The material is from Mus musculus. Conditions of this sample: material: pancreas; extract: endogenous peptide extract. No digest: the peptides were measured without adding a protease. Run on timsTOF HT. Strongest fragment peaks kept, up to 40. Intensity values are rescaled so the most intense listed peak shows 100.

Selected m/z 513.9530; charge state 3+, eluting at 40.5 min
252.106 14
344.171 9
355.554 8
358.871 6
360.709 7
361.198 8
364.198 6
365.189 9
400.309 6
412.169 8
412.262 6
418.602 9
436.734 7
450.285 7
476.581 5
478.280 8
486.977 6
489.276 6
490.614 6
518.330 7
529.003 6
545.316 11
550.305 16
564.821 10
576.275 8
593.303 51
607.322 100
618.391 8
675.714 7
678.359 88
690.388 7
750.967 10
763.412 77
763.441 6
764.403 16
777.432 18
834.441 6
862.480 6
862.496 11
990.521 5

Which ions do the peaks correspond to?
y4 (550.305) | y5 +G (607.322) | y6 +A (678.359) | y7 +V (777.432) | y8 +G (834.441) | b2 +NH (252.106) | b3 +L (365.189) | b4 +I (478.280) | b5 +D (593.303) | b7 +IG (763.412) | b8 +V (862.480) | b10 +AG (990.521) | b5-NH3 (576.275) | a4 (450.285) | GFR internal (361.198)

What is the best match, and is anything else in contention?
NHLIDIGVAGFRLD (highly likely)

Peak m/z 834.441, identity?
The peak at m/z 834.441 belongs to y8, i.e. the last 8 residues (GVAGFRLD), charge 1+.